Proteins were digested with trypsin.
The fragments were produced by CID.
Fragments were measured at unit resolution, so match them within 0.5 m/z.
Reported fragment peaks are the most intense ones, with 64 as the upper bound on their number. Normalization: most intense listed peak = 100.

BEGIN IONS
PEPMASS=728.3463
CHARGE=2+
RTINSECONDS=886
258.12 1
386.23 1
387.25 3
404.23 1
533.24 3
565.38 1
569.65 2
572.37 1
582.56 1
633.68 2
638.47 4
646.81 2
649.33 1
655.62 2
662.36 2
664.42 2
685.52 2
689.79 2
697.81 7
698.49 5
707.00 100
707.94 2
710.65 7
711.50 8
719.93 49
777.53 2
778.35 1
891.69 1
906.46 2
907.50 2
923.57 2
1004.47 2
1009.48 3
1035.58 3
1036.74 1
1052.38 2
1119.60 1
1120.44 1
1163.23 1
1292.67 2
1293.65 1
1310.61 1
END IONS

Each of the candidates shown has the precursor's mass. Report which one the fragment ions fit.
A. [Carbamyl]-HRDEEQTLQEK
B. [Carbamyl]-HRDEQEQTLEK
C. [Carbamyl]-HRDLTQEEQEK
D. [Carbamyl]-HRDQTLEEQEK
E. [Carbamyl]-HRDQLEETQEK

Candidate C. Per candidate, the matched b and y ions number 7 for A, 4 for B, 11 for C, 9 for D and 6 for E.

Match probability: 0.85
Fragment assignments:
m/z 533.24: y4
m/z 662.36: y5
m/z 906.46: b7-NH3
m/z 1004.47: y8
m/z 1035.58: b8-NH3
m/z 1036.74: b8-NH3 M+1